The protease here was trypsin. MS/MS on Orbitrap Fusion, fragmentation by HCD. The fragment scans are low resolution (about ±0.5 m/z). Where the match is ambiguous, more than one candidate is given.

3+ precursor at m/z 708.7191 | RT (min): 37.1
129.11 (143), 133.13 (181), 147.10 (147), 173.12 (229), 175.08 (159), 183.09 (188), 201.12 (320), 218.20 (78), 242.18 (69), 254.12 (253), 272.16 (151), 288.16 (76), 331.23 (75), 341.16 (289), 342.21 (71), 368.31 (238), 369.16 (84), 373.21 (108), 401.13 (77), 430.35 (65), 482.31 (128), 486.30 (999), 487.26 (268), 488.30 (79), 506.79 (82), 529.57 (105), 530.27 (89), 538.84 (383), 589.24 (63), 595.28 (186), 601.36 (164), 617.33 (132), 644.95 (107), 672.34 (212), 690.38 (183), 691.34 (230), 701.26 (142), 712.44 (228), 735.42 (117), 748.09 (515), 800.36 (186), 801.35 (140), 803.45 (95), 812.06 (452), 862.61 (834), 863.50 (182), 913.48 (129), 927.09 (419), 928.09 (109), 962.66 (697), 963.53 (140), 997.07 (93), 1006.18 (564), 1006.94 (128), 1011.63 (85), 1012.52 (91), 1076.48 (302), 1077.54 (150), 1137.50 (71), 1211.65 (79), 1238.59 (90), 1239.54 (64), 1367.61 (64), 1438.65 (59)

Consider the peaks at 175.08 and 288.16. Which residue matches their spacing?
The difference is 113.08, which corresponds to leucine or isoleucine (L/I), residue mass 113.08.

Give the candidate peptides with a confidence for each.
LSAETQATRGPVLQADPTLR
Reliability: confident

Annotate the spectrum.
173.12 a2, 175.08 y1, 183.09 b2-H2O, 201.12 b2, 254.12 b3-H2O, 272.16 b3, 288.16 y2, 373.21 a4, 401.13 b4, 486.30 y4, 487.26 y4 isotope, 506.79 y9++, 601.36 y5, 672.34 y6, 701.26 b7, 712.44 y13++, 748.09 y14++, 800.36 y7, 803.45 y15-NH3++ or y15-H2O++, 812.06 y15++, 862.61 y16++, 913.48 y8, 927.09 y17++, 962.66 y18++, 997.07 y19-H2O++, 1006.18 y19++, 1012.52 y9, 1211.65 b12

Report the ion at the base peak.
mz=486.30; ion=y4; description=the last 4 residues (PTLR), charge 1+